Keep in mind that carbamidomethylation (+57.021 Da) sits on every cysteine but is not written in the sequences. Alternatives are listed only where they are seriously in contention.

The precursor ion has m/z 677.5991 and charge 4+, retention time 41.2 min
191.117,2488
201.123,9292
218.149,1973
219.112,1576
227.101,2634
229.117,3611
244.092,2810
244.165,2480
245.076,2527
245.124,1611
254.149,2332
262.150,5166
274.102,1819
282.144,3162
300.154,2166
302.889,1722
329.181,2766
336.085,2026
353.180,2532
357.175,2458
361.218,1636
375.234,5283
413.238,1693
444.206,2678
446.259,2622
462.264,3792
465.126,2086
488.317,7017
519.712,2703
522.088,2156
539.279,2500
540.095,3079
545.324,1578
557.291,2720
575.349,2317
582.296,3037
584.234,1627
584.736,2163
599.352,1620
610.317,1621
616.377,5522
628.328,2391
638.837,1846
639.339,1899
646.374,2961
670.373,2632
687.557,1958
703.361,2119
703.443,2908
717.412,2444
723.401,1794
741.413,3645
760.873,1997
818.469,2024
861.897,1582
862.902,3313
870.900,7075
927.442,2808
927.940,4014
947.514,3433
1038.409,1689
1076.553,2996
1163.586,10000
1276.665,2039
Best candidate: SLQDIIAILGM[Dioxidation]DELSEEDKLTVSR
Estimated confidence: 0.85
Calculated mass: 2706.3633 Da
Intensity explained: 59%
Cleavages seen: 20 of 23
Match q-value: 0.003
Species: Mus musculus
Order not shown by the fragments: S1-L2, G10-M11, S23-R24
Labelled peaks: 262.150: y2+ +SR, 361.218: y3+ +V, 462.264: y4+ +T, 575.349: y5+ +L, 703.443: y6+ +K, 818.469: y7+ +D, 947.514: y8+ +E, 1076.553: y9+ +E, 1163.586: y10+ +S, 582.296: y10++, 1276.665: y11+ +L, 638.837: y11++, 703.361: y12++ +E, 760.873: y13++ +D, 870.900: y15++ +GM[Dioxidation], 927.442: y16++ +L, 201.123: b2+ +SL, 329.181: b3+ +Q, 444.206: b4+ +D, 557.291: b5+ +I, 670.373: b6+ +I, 741.413: b7+ +A, 245.124: y2-NH3+, 861.897: y15-H2O++, 539.279: b5-H2O+, 723.401: b7-H2O+, 229.117: int. DI, 244.092: int. QD, 245.076: int. DE, 336.085: int. GM[Dioxidation]D, 357.175: int. LQD, 413.238: int. DIIA, 465.126: int. GM[Dioxidation]DE, 639.339: y11++ isotope, 927.940: y16++ isotope

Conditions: Taxonomy: Mus musculus. Recorded for this sample: genotype: wild type; treatment: anti-DBT antibody pull-down. The protease used was trypsin. Mass spectrometer: Q Exactive. Fragmentation method: HCD.